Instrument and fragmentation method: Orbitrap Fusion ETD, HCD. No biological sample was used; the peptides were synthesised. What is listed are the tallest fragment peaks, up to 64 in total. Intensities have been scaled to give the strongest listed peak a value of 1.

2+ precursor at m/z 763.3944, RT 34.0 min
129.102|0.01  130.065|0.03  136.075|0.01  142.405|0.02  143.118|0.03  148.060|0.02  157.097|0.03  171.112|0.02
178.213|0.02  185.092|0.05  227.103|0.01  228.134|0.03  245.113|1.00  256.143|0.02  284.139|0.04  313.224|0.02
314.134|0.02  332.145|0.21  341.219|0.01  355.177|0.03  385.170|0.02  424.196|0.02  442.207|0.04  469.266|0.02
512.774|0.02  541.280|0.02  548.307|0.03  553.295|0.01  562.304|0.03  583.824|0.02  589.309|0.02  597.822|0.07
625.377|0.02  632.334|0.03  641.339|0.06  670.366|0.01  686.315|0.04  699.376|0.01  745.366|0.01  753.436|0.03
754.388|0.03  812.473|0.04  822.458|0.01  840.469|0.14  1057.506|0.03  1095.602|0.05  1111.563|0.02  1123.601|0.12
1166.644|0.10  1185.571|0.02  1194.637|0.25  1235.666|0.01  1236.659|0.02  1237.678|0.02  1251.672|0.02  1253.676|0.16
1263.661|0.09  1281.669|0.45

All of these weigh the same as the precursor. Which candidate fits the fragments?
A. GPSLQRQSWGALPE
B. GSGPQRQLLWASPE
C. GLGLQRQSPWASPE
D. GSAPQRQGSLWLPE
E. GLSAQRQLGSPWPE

The answer is C.

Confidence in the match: 99%
Fragment matches:
mz,ion
143.118,a2+
148.060,y1+
157.097,internal SP-CO
171.112,b2+
185.092,internal SP
227.103,y2-H2O+
228.134,b3+
245.113,y2+
256.143,internal PW-CO
284.139,internal PW
313.224,a4+
314.134,y3-H2O+
332.145,y3+
341.219,b4+
355.177,internal PWA
385.170,y4-H2O+
442.207,internal SPWA
553.295,b10-H2O++
562.304,b10++
589.309,b11-NH3++
597.822,b11++
625.377,b6+
632.334,b12-H2O++
641.339,b12++
686.315,y6+
753.436,b7+
754.388,precursor-H2O++
812.473,a8+
822.458,b8-H2O+
840.469,b8+
1057.506,y9+
1095.602,a10+
1123.601,b10+
1166.644,a11+
1185.571,y10+
1194.637,b11+
1253.676,a12+
1263.661,b12-H2O+
1281.669,b12+